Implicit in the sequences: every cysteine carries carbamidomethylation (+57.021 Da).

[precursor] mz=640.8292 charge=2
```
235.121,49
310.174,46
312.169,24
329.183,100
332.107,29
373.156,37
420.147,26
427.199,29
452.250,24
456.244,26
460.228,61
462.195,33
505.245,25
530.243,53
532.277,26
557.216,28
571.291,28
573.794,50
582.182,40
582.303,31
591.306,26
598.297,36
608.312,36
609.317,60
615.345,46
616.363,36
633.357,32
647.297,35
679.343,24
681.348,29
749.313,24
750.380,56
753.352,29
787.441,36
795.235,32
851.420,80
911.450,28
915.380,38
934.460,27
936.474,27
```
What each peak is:
329.183,b3
851.420,y8
750.380,y7
615.345,y6-CH4SO
608.312,y5
934.460,y9-H2O
679.343,y6
Assignment: TNLTTAASNM[Oxidation]LK
Reliability: 90%
Chemical formula: C52H93N15O20S
Theoretical neutral mass: 1279.6442 Da
Mass error: -0.3 ppm
Share of listed intensity explained: 25%
Protein: Glutamyl-tRNA(Gln) amidotransferase subunit A, mitochondrial (SPBC646.03, O94509)
Observed mass: 1279.644 Da

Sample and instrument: The sample derives from Schizosaccharomyces pombe 927. Recorded for this sample: material: mitochondria; extract: anti-cMyc immunoprecipitate. Protease: trypsin. Data were collected on timsTOF Pro.